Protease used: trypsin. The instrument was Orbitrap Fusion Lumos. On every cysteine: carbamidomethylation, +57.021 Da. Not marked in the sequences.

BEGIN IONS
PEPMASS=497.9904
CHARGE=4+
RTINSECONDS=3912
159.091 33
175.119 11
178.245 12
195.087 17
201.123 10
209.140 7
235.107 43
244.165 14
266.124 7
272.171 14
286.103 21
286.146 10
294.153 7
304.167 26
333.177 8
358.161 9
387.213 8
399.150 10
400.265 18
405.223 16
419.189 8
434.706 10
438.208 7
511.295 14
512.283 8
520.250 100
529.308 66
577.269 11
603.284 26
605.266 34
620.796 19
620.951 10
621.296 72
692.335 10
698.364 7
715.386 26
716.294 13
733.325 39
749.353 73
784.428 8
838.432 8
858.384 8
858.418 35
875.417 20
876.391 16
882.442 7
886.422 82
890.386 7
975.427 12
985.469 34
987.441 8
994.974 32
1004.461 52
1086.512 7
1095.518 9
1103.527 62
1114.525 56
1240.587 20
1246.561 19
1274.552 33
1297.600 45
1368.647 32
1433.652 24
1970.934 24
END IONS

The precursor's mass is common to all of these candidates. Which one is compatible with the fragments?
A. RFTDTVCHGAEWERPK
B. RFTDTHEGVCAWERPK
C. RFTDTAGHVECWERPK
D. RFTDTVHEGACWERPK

The answer is C. Matching the b and y ions to the spectrum gives 9 for A, 9 for B, 20 for C and 12 for D.

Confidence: high
Ion assignments:
m/z 159.091: immonium W
m/z 195.087: int. GH
m/z 244.165: y2
m/z 266.124: int. AGH
m/z 294.153: int. GHV
m/z 387.213: b3-18
m/z 400.265: y3
m/z 405.223: b3
m/z 434.706: b8-18^2
m/z 438.208: y6^2
m/z 511.295: y4-18
m/z 512.283: y4-17
m/z 520.250: b4
m/z 529.308: y4
m/z 603.284: b5-18
m/z 620.796: y9^2
m/z 621.296: b5
m/z 692.335: b6
m/z 698.364: y5-17
m/z 715.386: y5
m/z 749.353: b7
m/z 858.384: y6-17
m/z 858.418: a8
m/z 875.417: y6
m/z 886.422: b8
m/z 987.441: y7-17
m/z 994.974: parent^2
m/z 1004.461: y7
m/z 1103.527: y8
m/z 1114.525: b10
m/z 1240.587: y9
m/z 1246.561: a11
m/z 1274.552: b11
m/z 1297.600: y10
m/z 1368.647: y11